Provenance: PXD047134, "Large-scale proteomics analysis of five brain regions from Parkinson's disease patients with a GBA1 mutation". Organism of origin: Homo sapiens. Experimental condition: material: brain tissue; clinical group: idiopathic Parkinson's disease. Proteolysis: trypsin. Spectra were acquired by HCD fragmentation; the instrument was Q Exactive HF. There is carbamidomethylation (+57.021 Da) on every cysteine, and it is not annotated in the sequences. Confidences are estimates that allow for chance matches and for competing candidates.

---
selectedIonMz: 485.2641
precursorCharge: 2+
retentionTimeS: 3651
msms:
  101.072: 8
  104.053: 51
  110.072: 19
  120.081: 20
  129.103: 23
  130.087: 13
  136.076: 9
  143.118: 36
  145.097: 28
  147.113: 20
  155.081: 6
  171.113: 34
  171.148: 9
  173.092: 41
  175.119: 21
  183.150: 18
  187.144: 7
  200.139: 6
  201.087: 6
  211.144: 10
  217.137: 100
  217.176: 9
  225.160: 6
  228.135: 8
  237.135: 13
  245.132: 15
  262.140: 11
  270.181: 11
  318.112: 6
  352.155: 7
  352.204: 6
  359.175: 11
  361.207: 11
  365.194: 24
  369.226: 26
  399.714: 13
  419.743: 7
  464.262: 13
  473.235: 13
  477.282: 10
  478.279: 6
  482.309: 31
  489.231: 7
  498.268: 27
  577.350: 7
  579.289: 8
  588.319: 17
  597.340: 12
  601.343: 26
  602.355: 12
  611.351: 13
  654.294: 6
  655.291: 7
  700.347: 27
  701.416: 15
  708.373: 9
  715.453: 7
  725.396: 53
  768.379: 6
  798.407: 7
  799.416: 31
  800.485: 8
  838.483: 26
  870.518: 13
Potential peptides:
  MLNIHVDK [confident]
PTMs: none
Elemental formula: C42H72N12O12S
Precursor mass error: +2.4 ppm
Intensity explained: 41%
From protein: WD repeat-containing protein 47 (WDR47, O94967)
Residues: 264-271
Species: Homo sapiens
Residues the ladder does not order: none
Fragment ions: 147.113 [y1] | 262.140 [y2] | 361.207 [y3] | 498.268 [y4] | 611.351 [y5] | 725.396 [y6] | 838.483 [y7] | 419.743 [y7++] | 245.132 [b2] | 359.175 [b3] | 129.103 [y1-H2O] | 130.087 [y1-NH3] | 217.137 [a2] | 365.194 [int NIH] | 464.262 [int NIHV] | 478.279 [int LNIH] | 104.053 [imm(M)] | 110.072 [imm(H)]